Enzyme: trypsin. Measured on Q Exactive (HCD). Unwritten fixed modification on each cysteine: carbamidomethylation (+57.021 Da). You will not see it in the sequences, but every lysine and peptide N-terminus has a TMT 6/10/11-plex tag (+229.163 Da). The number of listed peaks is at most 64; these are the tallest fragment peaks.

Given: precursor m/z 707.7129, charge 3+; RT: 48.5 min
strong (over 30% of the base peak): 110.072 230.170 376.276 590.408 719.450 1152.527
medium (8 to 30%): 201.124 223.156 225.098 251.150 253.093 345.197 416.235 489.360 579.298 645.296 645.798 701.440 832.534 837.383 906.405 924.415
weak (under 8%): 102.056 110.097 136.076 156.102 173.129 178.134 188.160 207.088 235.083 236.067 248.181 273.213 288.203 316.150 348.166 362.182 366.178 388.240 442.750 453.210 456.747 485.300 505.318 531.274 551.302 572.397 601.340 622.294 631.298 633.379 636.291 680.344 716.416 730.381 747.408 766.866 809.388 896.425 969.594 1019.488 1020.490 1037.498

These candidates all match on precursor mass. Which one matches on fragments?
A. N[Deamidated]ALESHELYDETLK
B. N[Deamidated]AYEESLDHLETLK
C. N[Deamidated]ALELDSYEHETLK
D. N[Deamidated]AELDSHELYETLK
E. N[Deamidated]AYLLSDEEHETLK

Select B (N[Deamidated]AYEESLDHLETLK).

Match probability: 0.99
Peak identities: y(1) +K (376.28); y(2) +L (489.36); y(3) +T (590.41); y(4) +E (719.45); y(5) +L (832.53); y(6) +H (969.59); y(6)(2+) (485.30); b(1) +N[Deamidated] (345.20); b(2) +A (416.24); b(3) +Y (579.30); b(5) +EE (837.38); b(6) +S (924.42); b(7) +L (1037.50); b(8) +D (1152.53); b(9)(2+) +H (645.30); y(3)-H2O (572.40); y(4)-H2O (701.44); b(6)-H2O (906.41); b(7)-H2O (1019.49); b(9)-H2O(2+) (636.29); a(2) (388.24); a(3) (551.30); a(5) (809.39); a(6) (896.43); internal SL-CO (173.13); internal SL (201.12); internal HL-CO (223.16); internal DH-CO (225.10); internal HL (251.15); internal DH (253.09); internal SLD (316.15); internal LDH (366.18); internal SLDH (453.21); immonium E (102.06); immonium H (110.07); immonium Y (136.08); tag ion (230.17); b(9)(2+) isotope (645.80); b(7)-H2O isotope (1020.49)